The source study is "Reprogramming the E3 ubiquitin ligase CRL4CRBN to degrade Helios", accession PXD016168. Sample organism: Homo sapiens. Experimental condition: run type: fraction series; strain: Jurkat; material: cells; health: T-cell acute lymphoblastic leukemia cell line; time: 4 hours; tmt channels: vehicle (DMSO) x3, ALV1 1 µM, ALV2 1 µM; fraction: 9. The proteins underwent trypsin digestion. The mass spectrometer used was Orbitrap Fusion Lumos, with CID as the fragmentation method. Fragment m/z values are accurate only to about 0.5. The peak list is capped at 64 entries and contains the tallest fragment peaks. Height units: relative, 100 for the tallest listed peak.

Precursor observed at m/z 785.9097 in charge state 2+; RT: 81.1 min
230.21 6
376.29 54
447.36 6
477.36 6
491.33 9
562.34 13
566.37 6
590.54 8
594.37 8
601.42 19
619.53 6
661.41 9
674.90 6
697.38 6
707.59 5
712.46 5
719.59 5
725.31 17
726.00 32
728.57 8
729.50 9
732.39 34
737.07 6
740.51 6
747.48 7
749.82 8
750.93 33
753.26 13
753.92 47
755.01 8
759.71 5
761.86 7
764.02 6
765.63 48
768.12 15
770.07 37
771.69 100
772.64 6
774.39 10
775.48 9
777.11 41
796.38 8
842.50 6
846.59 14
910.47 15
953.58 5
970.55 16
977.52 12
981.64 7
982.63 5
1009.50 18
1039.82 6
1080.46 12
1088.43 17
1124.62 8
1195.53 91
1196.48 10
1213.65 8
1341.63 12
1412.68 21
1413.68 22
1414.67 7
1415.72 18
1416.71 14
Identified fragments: y1 376.29 | b2 447.36 | y2 491.33 | y3 562.34 | a3 566.37 | b3 594.37 | y4 661.41 | a4 697.38 | b4 725.31 | y5 775.48 | precursor-18^2 777.11 | b5 796.38 | y6 846.59 | b6 910.47 | y7 977.52 | b7 1009.50 | b8 1080.46 | y8 1124.62 | b9 1195.53 | b9 isotope 1196.48
Candidate sequences: {"[TMT6plex]-GC[Carbamidomethyl]FMANVADK[TMT6plex]": "99%"}
Mass error: -0.0 ppm | Matched intensity: 35% | Bond coverage: 8 of 9 | Observed mass: 1569.805 Da | Stretches of unproven order: G1-C2